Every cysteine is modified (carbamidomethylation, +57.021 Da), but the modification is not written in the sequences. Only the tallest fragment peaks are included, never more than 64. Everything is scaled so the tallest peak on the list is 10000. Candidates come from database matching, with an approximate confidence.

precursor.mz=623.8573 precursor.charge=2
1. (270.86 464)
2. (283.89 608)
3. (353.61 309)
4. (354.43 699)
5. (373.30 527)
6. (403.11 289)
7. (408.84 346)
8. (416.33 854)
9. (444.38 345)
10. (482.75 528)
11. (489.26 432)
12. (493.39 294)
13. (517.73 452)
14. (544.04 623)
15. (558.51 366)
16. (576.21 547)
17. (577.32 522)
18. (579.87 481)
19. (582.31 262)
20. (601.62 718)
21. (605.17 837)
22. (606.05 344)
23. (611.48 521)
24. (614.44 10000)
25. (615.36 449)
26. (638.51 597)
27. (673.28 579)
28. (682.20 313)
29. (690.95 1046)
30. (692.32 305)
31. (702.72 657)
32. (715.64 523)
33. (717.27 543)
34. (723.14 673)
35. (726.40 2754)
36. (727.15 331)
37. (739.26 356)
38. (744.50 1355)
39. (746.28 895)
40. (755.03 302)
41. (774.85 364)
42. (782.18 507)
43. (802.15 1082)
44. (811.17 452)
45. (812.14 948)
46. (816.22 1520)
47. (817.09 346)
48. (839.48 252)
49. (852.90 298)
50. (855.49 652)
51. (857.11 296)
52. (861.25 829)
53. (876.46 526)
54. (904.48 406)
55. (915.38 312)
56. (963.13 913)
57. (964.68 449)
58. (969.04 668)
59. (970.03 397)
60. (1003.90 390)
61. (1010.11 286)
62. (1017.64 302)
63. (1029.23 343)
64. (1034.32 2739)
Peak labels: prec-H2O^2 614.44 | y9 1034.32 | y7 816.22 | b7 802.15 | y8 963.13 | b5 544.04 | b3 283.89 | b6 673.28 | y7 13C 817.09 | b9 1029.23 | b8 915.38 | a4 403.11
Sequence: IVAFLEELNAK
Match confidence: 98%
Other possibilities: none
Mods: none
Calculated monoisotopic mass: 1245.6969 Da
Error: +2.5 ppm
Share of listed intensity explained: 40%
Bonds covered: 8 of 10
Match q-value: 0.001
From protein: Aminotransferase (C8U37_1308, A0A2T5I8U2)
Organism: Trichococcus patagoniensis
Neutral mass: 1245.700 Da

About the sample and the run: Taxon: Trichococcus patagoniensis. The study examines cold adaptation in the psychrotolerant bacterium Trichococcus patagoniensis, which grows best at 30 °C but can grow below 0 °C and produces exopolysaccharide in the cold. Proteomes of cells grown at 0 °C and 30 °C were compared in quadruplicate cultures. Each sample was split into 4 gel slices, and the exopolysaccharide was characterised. Conditions of this sample: strain: DSM 18806T; material: cells; treatment: growth at 0 °C; extract: French press lysate, in-gel tryptic digest; fraction: gel slice c. Proteins were proteolysed with trypsin. Instrument: LTQ Orbitrap, CID. Low-resolution MS/MS; allow 0.5 m/z on fragment masses.